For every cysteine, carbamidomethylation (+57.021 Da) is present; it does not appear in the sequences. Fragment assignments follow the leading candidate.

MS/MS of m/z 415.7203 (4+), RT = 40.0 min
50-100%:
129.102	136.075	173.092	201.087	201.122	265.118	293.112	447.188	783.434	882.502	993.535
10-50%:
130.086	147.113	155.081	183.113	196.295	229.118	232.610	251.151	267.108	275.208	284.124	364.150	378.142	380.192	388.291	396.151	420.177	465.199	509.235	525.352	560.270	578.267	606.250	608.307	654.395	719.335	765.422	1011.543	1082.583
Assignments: [(147.113, "y1 +K"), (275.208, "y2 +K"), (388.291, "y3 +L"), (525.352, "y4 +H"), (654.395, "y5 +E"), (783.434, "y6 +E"), (882.502, "y7 +V"), (1011.543, "y8 +E"), (1082.583, "y9 +A"), (293.112, "b2 +YE"), (364.150, "b3 +A"), (465.199, "b4 +T"), (129.102, "y1-18"), (130.086, "y1-17"), (765.422, "y6-18"), (993.535, "y8-18"), (447.188, "b4-18"), (560.270, "b5-18"), (265.118, "a2"), (155.081, "internal-AT-18"), (173.092, "internal-AT"), (201.087, "internal-EA"), (201.122, "internal-EV-28"), (229.118, "internal-EV"), (251.151, "internal-HL"), (267.108, "internal-EH"), (378.142, "internal-EEH-18"), (380.192, "internal-EHL"), (396.151, "internal-EEH"), (509.235, "internal-EEHL"), (136.075, "imm Y")]
Leading candidate: YEATIAEVEEHLKK
Conf.: 99%
Modifications: none
Share of listed intensity explained: 89%
Protein: Hsp90 chaperone protein kinase-targeting subunit (SMACR_01906, A0A8S8ZTC9)
Location: 150-163
Precursor neutral mass: 1658.852 Da
Residues the ladder does not order: Y1-E2

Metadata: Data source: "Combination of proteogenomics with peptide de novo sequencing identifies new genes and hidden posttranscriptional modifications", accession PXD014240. Origin (species): Sordaria macrospora. Recorded for this sample: strain: R19027 (wild type); genotype: wild type; genome: PRJNA391581; material: mycelium; time: 7 days; medium: BMM liquid medium; method: trypsin digestion, pH 8. The proteins had been digested by trypsin.